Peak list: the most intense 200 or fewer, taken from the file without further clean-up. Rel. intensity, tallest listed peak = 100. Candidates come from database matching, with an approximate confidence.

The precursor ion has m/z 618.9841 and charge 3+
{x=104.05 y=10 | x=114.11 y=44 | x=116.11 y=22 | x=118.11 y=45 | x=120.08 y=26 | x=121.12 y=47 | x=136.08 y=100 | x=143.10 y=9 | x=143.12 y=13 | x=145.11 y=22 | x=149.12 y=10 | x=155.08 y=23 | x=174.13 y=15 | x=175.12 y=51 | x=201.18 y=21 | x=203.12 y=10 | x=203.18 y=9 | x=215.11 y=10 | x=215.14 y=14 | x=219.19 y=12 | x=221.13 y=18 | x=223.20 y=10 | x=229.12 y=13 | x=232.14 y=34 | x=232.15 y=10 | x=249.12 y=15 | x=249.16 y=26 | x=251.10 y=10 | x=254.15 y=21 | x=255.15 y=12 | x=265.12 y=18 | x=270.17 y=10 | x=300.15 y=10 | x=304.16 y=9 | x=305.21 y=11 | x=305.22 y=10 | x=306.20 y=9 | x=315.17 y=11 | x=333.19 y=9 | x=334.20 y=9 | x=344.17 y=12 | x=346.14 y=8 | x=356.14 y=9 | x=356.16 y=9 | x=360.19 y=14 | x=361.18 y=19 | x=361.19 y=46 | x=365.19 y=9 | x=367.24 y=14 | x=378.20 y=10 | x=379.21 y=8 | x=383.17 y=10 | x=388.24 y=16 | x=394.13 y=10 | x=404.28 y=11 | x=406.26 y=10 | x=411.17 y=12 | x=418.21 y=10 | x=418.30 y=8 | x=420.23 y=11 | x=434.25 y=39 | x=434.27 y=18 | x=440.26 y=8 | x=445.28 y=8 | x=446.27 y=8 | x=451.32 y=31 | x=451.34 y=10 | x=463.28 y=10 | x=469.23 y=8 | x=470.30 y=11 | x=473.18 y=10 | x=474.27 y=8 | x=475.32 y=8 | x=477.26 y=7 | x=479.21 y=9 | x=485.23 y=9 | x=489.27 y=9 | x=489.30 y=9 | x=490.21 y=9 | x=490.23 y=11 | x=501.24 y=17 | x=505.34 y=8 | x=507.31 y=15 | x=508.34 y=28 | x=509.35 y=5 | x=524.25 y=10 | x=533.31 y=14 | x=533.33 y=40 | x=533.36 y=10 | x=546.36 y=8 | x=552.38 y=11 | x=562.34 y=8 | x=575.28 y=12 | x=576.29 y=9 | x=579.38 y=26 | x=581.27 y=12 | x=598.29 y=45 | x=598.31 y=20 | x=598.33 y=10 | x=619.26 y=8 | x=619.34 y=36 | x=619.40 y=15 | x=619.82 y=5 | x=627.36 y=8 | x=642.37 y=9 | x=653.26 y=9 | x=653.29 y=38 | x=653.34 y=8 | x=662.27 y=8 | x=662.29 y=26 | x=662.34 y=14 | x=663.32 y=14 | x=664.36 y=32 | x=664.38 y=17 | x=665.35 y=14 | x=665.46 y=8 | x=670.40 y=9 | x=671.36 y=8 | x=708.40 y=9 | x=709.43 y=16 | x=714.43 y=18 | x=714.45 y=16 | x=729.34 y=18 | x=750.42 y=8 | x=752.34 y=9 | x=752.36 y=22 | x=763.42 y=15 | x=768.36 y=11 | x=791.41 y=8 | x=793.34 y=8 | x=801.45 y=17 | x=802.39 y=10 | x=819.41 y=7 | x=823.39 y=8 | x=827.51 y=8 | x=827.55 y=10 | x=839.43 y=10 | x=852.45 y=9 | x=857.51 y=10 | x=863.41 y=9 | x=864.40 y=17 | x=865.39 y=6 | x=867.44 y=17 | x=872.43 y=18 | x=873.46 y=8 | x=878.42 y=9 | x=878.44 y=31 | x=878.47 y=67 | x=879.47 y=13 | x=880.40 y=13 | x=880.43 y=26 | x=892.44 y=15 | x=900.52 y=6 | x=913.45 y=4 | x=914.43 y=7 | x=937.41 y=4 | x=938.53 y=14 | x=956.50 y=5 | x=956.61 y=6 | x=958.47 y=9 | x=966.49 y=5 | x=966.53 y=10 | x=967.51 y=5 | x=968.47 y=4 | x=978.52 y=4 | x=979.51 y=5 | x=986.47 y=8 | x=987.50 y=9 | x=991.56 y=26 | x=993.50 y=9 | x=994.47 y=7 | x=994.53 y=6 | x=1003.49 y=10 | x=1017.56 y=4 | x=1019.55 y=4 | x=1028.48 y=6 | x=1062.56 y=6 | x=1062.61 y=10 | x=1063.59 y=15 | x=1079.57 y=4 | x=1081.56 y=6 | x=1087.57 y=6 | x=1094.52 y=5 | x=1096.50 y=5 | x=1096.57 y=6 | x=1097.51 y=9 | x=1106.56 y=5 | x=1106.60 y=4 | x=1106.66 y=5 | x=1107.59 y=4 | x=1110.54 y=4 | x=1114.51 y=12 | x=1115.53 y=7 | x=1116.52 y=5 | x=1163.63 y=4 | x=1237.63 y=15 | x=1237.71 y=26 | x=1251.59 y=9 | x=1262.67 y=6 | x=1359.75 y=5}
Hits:
1) (itraq8)-EVMVDLAMPM(ox)ADGR (0.85)
Modifications: an iTRAQ 8-plex tag on the N-terminus and oxidation on M10 | Monoisotopic mass: 1853.8992 Da | Error: +16.8 ppm | Cleavages seen: 11 of 13 | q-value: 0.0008 | From protein: Prostacyclin synthase (PTGIS, A0ABI7XVQ9) | Location: 360-373 | Observed mass: 1853.930 Da | Residues the ladder does not order: P9-M10, A11-D12
Ion assignments: 104.05 imm M | 114.11 tag reporter | 116.11 tag reporter | 118.11 tag reporter | 121.12 tag reporter | 175.12 y1 | 232.14 y2 | 300.15 int. DLA | 346.14 int. MVD | 406.26 a1 | 418.21 y4 | 434.25 b1 | 533.33 b2 | 598.29 y6-CH4SO | 653.29 y12-NH3^2 | 662.29 y6 | 664.36 b3 | 729.34 y7-CH4SO | 763.42 b4 | 793.34 y7 | 878.47 b5 | 991.56 b6 | 1028.48 y10-CH4SO

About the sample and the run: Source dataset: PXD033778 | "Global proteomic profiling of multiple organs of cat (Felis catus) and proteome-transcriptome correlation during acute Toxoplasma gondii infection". The analysed material came from Felis catus. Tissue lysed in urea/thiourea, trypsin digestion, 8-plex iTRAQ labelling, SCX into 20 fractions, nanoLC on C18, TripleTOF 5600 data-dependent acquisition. The protein sample was treated with trypsin for digestion. These spectra were measured on TripleTOF 5600.